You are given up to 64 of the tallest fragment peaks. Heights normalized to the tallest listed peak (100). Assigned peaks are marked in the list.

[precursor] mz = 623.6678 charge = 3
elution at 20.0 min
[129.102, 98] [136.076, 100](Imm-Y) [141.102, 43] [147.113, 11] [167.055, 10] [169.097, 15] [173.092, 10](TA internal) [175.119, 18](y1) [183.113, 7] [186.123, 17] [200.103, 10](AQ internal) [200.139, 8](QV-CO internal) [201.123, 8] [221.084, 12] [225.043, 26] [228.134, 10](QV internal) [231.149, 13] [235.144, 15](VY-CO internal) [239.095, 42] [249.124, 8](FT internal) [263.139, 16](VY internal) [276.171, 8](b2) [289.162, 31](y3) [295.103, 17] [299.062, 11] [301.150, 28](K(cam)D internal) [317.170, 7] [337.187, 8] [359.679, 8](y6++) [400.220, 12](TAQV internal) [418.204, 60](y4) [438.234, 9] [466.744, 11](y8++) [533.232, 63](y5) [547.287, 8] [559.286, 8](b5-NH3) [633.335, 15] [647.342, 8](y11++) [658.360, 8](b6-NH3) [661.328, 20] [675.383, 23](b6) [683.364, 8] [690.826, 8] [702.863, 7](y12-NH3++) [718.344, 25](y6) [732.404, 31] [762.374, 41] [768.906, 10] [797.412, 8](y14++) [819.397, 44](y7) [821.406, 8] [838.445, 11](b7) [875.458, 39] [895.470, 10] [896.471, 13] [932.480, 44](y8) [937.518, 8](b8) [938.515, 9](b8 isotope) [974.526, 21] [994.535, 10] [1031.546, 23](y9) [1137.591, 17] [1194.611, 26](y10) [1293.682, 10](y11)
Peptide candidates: {"KFTAQVYVLTK(cam)DEGGR": "probable, 85%", "something else": "unlikely, 15%"}
Precursor mass error: +1.3 ppm; Explained intensity: 53%; Bond coverage: 11 of 15; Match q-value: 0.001

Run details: The sample was prepared from Roseburia intestinalis L1-82. Protein digestion was performed with trypsin. Recorded with HCD fragmentation (instrument: Q Exactive).